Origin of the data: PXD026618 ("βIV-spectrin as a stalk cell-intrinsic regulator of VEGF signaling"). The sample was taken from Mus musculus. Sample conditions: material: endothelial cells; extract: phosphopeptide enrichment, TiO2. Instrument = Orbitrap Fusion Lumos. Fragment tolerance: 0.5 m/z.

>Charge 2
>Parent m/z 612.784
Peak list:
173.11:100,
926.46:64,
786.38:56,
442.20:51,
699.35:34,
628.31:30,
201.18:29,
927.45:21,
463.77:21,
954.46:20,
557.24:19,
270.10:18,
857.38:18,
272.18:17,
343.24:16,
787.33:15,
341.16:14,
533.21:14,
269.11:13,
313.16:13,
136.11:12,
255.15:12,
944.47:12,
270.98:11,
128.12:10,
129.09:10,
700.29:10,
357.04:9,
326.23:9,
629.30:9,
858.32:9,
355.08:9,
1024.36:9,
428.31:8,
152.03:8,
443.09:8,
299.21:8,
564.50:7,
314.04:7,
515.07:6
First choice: TVS(ph)ASAADVAPR
Confidence: 0.98
Lower-ranked matches: nothing close
PTMs: phosphorylation on S3
Chemical formula: C47H82N15O21P
Intensity explained: 77%
Bond coverage: 9 of 11
Source protein: Tyrosine-protein phosphatase non-receptor type 21 (Ptpn21, Q62136)
Protein positions: 656-667
Species: Mus musculus
Fragment matches:
y2: 272.18
y3: 343.24
y4: 442.20
y5: 557.24
y6: 628.31
y7: 699.35
y8: 786.38
y9: 857.38
y10: 1024.36
b2: 201.18
y2-NH3: 255.15
y3-NH3: 326.23
y10-H3PO4: 926.46
y10-H3PO4++: 463.77
b3-H3PO4: 270.10
b4-H3PO4: 341.16
a2: 173.11
y4 isotope: 443.09
y6 isotope: 629.30
y7 isotope: 700.29
y8 isotope: 787.33
y9 isotope: 858.32
y10-H3PO4 isotope: 927.45